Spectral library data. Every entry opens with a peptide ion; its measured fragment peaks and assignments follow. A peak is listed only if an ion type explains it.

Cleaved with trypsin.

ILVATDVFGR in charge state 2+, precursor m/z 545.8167
  120.0810  24.4 [immonium F]
  143.1177  8.1 [int VA-CO]
  158.0923  6.2 [y1-NH3+]
  171.1128  9.0 [int VA]
  175.1189  22.8 [y1+]
  185.1646  12.4 [int LV-CO]
  199.0717  3.6 [int TD-H2O]
  199.1805  100.0 [a2+]
  213.1596  7.9 [int LV]
  215.1143  3.6 [y2-NH3+]
  217.0820  2.9 [int TD]
  227.1752  74.9 [b2+]
  232.1402  5.7 [y2+]
  284.1975  2.8 [int LVA]
  288.1194  3.8 [int ATD]
  316.1488  4.3 [int TDV]
  326.2429  7.6 [b3+]
  362.1814  10.5 [y3-NH3+]
  374.1934  4.4 [y7-H2O++]
  379.2078  9.9 [y3+]
  387.1876  7.3 [int VATD]
  478.2773  43.6 [y4+]
  593.3036  15.8 [y5+]
  694.3510  32.2 [y6+]
  747.3789  6.1 [y7-H2O+]
  765.3880  71.9 [y7+]
  846.4453  5.3 [y8-H2O+]
  864.4564  92.3 [y8+]
  977.5433  13.9 [y9+]
Estimated probability: 0.99

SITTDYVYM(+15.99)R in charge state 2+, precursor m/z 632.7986
  136.0757  49.9 [immonium Y]
  158.0919  10.3 [y1-NH3+]
  173.1284  100.0 [a2+]
  175.1192  60.6 [y1+]
  183.1129  6.6 [b2-H2O+]
  201.1232  33.5 [b2+]
  421.2185  9.4 [y3-CH4SO+]
  520.2861  7.7 [y4-CH4SO+]
  584.2839  9.7 [y4+]
  683.3518  19.7 [y5-CH4SO+]
  747.3508  6.9 [y5+]
  862.3726  7.4 [y6+]
  899.4272  11.5 [y7-CH4SO+]
  1000.4761  34.4 [y8-CH4SO+]
  1064.4725  6.8 [y8+]
Estimated probability: 0.98

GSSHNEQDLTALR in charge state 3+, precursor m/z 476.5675
  145.0615  9.4 [b2+]
  158.0921  18.5 [y1-NH3+]
  175.1187  100.0 [y1+]
  271.1740  9.4 [y2-NH3+]
  288.2031  14.7 [y2+]
  359.2403  47.7 [y3+]
  460.2872  82.9 [y4+]
  573.3715  16.8 [y5+]
  595.2150  9.1 [b6-NH3+]
  612.2393  9.4 [b6+]
  688.3959  16.7 [y6+]
  740.2947  12.3 [b7+]
  855.3176  18.2 [b8+]
Estimated probability: 0.99